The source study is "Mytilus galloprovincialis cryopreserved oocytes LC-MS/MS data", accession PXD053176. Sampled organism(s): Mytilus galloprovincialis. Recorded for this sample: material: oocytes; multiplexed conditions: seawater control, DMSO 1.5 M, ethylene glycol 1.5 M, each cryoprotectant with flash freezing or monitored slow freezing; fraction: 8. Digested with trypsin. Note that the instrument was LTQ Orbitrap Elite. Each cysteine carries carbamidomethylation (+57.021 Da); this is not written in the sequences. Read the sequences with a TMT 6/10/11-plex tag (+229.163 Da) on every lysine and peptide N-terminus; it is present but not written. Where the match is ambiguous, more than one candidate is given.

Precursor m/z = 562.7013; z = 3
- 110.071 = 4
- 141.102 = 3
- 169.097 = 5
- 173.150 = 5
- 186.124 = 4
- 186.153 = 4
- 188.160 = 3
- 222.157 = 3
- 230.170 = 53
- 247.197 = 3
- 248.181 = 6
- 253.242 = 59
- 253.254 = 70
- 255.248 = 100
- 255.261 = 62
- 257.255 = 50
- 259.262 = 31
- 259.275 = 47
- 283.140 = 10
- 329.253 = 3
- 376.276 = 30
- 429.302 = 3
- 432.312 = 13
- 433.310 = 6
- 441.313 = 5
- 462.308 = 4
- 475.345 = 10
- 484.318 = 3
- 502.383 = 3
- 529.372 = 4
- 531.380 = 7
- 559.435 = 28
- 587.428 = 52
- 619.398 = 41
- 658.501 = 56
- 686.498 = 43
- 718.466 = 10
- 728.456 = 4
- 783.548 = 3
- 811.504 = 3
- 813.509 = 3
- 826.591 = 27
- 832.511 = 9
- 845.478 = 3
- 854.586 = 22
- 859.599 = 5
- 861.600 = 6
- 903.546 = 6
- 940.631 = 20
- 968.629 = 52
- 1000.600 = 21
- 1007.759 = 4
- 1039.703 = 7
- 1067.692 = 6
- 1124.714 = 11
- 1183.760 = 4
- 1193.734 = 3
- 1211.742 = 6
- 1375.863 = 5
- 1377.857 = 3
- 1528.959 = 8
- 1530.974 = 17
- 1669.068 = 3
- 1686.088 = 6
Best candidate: KVPANVGSVK
Confidence: 0.90
Calculated monoisotopic mass: 1685.0808 Da; Mass error: +0.7 ppm; Matched intensity: 48%; Order not shown by the fragments: none
Ions assigned:
  376.276 y1
  475.345 y2
  619.398 y4
  718.466 y5
  832.511 y6
  903.546 y7
  1000.600 y8
  587.428 b1
  686.498 b2
  783.548 b3
  854.586 b4
  968.629 b5
  1067.692 b6
  1124.714 b7
  1211.742 b8
  1193.734 b8-H2O
  559.435 a1
  658.501 a2
  826.591 a4
  940.631 a5
  1039.703 a6
  1183.760 a8
  1686.088 p
  283.140 int(PAN)
  230.170 cleaved tag